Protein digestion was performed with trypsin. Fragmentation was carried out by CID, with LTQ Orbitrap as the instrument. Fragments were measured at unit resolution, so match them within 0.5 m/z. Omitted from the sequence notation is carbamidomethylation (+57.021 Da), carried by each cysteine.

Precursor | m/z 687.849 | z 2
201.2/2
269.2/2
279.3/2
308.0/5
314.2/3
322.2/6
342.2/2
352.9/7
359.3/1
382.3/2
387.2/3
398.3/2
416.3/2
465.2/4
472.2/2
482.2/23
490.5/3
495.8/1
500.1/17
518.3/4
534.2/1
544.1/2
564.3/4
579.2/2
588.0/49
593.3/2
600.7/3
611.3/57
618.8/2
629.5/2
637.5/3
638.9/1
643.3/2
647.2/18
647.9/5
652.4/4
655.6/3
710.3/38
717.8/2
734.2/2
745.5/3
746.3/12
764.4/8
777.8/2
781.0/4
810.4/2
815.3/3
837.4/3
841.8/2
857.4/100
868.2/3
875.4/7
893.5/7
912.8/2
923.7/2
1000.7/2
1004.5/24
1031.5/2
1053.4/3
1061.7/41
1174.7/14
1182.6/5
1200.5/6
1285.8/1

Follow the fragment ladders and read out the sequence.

The 2+ precursor ion, m/z 687.849, has neutral mass 1373.683 Da.

y series | from C-terminus | start H2O + H+ (19.018):
y2 322.2: +303.2 = a gap, perhaps F + R, or M(+15.99) + R
y3 482.2: +160.0 = C(+57.02)
y4 611.3: +129.1 = E
y5 710.3: +99.0 = V
y6 857.4: +147.1 = F
y7 1004.5: +147.1 = F
y8 1061.7: +57.2 = G
y9 1174.7: +113.0 = L/I
Delta (MH+ - last y): 200.0 = a gap, perhaps A + E, or L/I + S, or T + V

b ladder, read from the N-terminal end, beginning with a proton (1.007):
b? 314.2: +313.2 = a gap (residues unknown)
b? 518.3: +204.1 = a gap, perhaps F + G, or G + M(+15.99)
b? 764.4: +246.1 = a gap, perhaps D + M, or F + V, or M(+15.99) + V
b? 893.5: +129.1 = E
b? 1200.5: +307.0 = a gap, perhaps C(+57.02) + F, or C(+57.02) + M(+15.99)
Delta mass, final b ion to full peptide (MH+ minus water): 156.2 = R

Across the two ladders, b 1200.5 to the complement of y 322.2: 147.0 = F

Combined: [200.0]LGFFVECFR. These steps give only the mass of each gap. Each L may be isoleucine.

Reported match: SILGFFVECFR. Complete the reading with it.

200.0 Da is SI, whose residues add up to 200.116.
The peptide's calculated mass is 1373.680 Da.

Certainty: 0.99
Fragment assignments: b3 = 314.2; y2 = 322.2; y3-NH3 = 465.2; y3 = 482.2; b5 = 518.3; y9++ = 588.0; y4 = 611.3; y5 = 710.3; b7-H2O = 746.3; b7 = 764.4; y6 = 857.4; b8-H2O = 875.4; b8 = 893.5; y7 = 1004.5; y8 = 1061.7; y9 = 1174.7; b10-H2O = 1182.6; b10 = 1200.5